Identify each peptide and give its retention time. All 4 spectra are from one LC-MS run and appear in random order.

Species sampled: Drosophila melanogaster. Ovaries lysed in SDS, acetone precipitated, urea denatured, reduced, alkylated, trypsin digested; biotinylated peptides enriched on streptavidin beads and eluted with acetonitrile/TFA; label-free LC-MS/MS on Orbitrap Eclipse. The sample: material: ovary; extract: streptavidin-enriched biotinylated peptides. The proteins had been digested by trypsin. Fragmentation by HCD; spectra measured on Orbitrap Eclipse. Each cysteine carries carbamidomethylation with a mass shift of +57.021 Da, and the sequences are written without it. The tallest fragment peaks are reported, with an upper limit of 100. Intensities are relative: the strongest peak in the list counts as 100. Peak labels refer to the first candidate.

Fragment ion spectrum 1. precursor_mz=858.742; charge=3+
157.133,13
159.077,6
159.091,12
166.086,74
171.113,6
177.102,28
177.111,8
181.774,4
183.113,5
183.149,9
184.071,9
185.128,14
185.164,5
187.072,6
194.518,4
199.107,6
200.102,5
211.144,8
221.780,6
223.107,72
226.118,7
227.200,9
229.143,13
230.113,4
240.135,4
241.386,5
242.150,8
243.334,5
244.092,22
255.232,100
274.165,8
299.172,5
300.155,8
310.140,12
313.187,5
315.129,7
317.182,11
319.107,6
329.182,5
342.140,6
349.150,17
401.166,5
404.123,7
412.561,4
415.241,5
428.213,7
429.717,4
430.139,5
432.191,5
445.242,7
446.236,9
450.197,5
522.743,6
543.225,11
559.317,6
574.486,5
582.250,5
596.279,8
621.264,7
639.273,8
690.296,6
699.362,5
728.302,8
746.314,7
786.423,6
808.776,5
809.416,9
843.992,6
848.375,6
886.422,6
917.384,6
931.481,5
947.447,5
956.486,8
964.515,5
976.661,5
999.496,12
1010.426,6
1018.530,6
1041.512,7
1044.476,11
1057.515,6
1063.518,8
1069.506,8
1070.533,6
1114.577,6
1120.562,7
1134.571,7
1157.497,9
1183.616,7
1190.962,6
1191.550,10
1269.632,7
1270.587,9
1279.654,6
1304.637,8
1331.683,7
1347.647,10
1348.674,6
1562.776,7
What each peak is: 166.086 (y1) | 223.107 (y2) | 349.150 (y4-H2O) | 185.128 (b2) | 157.133 (a2) | 310.140 (y3) | 1044.476 (b10) | 1191.550 (b11) | 1157.497 (y12) | 1270.587 (y13) | 446.236 (internal-LQGF) | 639.273 (y8) | 1304.637 (b12) | 300.155 (b3) | 728.302 (b7-H2O) | 428.213 (b4) | 746.314 (b7) | 404.123 (internal-DQC) | 315.129 (internal-ADQ) | 621.264 (y8-H2O) | 1010.426 (y11) | 319.107 (internal-CTG) | 886.422 (b16-NH3(2+)) | 582.250 (y7) | 432.191 (internal-CTGL) | 299.172 (internal-GLQ) | 450.197 (y5-H2O)
Potential peptides: {"LADQCTGLQGFLIFHSFGGGTGSGF": "99%"}
Eluted at 73.9 min

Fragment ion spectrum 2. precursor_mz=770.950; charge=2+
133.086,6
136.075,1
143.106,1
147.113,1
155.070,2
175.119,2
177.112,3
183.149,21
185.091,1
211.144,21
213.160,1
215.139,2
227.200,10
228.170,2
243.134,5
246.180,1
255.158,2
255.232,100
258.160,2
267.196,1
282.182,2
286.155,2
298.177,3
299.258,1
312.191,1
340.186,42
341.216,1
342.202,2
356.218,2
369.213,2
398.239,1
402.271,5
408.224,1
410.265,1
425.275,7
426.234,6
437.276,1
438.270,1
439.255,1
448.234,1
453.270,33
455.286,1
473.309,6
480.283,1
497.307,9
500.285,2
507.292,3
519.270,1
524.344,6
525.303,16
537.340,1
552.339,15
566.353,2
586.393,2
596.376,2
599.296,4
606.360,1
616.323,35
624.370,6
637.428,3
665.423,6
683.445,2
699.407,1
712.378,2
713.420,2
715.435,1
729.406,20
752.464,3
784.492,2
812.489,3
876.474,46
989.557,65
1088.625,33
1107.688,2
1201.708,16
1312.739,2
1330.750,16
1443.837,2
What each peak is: 989.557 (y8) | 876.474 (y7) | 340.186 (b3) | 616.323 (y5) | 453.270 (b4) | 1088.625 (y9) | 211.144 (b2) | 183.149 (a2) | 729.406 (y6) | 1201.708 (y10) | 1330.750 (y11) | 552.339 (b5) | 425.275 (a4) | 524.344 (a5) | 665.423 (b6) | 473.309 (internal-LVLF) | 243.134 (internal-LE) | 599.296 (y5-NH3) | 637.428 (a6) | 812.489 (b7) | 1443.837 (y12) | 175.119 (y1) | 342.202 (internal-ELV) | 282.182 (internal-LPA) | 356.218 (internal-LEL) | 713.420 (y12-H2O(2+)) | 784.492 (a7) | 215.139 (internal-LE-CO) | 1312.739 (y11-H2O) | 712.378 (y6-NH3) | 448.234 (y3) | 312.191 (a3) | 455.286 (internal-LELV) | 213.160 (internal-LV) | 519.270 (y4)
Potential peptides: {"PLELVLFLPALCR": "99%"}
Eluted at 86.7 min

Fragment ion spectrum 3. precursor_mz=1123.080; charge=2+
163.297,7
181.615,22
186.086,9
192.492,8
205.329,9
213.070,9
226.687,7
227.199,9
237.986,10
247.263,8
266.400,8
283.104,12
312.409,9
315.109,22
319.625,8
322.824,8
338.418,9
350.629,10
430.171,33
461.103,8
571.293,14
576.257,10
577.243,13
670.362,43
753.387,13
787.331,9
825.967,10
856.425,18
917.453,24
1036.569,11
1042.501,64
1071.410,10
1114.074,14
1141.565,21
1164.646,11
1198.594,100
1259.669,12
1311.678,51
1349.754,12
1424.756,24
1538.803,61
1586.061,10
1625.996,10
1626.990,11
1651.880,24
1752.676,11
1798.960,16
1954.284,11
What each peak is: 1198.594 (y13) | 1042.501 (y11) | 1538.803 (y16) | 1311.678 (y14) | 670.362 (y8) | 430.171 (b4-NH3) | 1651.880 (y17) | 1424.756 (y15) | 917.453 (b8-NH3) | 1141.565 (y12) | 856.425 (y10) | 1798.960 (y18) | 571.293 (y7) | 1114.074 (prec-H2O(2+)) | 577.243 (b5-NH3) | 283.104 (b3-NH3) | 576.257 (b5-H2O) | 186.086 (b2)
Potential peptides: {"QGNFFINLLGVWADVGGGGPAR": "99%"}
Eluted at 97.0 min

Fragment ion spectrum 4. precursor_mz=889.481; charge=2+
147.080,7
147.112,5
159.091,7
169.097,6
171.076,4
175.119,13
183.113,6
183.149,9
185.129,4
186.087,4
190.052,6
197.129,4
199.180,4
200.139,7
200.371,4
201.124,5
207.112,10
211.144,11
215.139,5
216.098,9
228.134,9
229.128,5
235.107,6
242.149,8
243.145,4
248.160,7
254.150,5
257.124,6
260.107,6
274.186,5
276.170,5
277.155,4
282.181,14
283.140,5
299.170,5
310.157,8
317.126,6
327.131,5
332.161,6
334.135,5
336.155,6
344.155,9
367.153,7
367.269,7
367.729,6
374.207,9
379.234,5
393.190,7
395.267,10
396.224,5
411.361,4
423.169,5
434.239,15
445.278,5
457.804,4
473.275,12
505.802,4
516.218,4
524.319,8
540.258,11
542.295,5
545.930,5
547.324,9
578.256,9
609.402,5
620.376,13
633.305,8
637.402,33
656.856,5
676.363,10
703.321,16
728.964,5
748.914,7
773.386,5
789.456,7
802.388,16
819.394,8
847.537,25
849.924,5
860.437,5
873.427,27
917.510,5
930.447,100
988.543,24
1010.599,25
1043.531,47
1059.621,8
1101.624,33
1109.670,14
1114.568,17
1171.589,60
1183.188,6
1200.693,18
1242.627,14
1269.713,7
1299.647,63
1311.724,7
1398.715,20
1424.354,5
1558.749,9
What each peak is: 1101.624 (y9) | 988.543 (y8) | 1200.693 (y10) | 434.239 (y3) | 207.112 (a2) | 676.363 (y5) | 547.324 (y4) | 578.256 (b5) | 789.456 (y6) | 159.091 (imm W) | 1311.724 (y11-NH3) | 248.160 (y2) | 235.107 (b2) | 336.155 (b3) | 773.386 (b7-NH3) | 147.112 (y1) | 917.510 (y7)
Potential peptides: {"SFTNQVLAQIELWTK": "99%"}
Eluted at 75.6 min